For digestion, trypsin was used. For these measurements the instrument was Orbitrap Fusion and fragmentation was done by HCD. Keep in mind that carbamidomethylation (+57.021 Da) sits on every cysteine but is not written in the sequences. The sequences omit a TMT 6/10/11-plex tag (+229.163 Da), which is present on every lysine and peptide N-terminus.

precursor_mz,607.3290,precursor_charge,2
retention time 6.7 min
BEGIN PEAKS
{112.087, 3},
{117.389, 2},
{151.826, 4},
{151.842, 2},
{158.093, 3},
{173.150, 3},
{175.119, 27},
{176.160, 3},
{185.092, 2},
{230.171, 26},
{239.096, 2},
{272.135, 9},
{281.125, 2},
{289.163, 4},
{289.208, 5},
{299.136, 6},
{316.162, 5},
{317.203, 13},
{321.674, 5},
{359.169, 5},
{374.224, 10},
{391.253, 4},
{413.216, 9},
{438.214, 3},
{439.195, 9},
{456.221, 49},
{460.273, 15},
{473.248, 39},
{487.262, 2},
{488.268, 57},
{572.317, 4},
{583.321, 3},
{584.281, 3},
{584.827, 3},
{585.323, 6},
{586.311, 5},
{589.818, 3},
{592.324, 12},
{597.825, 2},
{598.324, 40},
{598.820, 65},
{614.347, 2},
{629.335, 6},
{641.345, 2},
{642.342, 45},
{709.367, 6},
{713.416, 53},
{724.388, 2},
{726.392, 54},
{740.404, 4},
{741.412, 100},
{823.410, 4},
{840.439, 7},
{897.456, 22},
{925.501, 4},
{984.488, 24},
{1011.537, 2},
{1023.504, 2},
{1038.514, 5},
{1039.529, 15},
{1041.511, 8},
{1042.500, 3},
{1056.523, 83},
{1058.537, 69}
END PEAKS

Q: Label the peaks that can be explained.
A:
| m/z | ion |
|---|---|
| 175.119 | y1 |
| 289.163 | y2 |
| 473.248 | y4 |
| 572.317 | y5 |
| 629.335 | y6 |
| 726.392 | y7 |
| 840.439 | y8 |
| 897.456 | y9 |
| 317.203 | b1 |
| 374.224 | b2 |
| 488.268 | b3 |
| 585.323 | b4 |
| 642.342 | b5 |
| 741.412 | b6 |
| 925.501 | b8 |
| 158.093 | y1-NH3 |
| 272.135 | y2-NH3 |
| 359.169 | y3-NH3 |
| 456.221 | y4-NH3 |
| 709.367 | y7-NH3 |
| 823.410 | y8-NH3 |
| 724.388 | b6-NH3 |
| 289.208 | a1 |
| 460.273 | a3 |
| 614.347 | a5 |
| 713.416 | a6 |
| 598.324 | parent-H2O++ |
| 598.820 | parent-NH3++ |
| 185.092 | int. PS |
| 281.125 | int. PSN-H2O |
| 299.136 | int. PSN |
| 112.087 | imm(R-NH3) |
| 230.171 | tag ion |

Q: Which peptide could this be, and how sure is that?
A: SGNPGVPSNR (near certain, 99%)

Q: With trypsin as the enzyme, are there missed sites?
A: It has none.

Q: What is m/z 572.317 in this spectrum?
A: m/z 572.317 is due to y5, that is, the last 5 residues (VPSNR), charge 1+.

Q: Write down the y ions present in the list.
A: y1, y2, y4, y5, y6, y7, y8 and y9.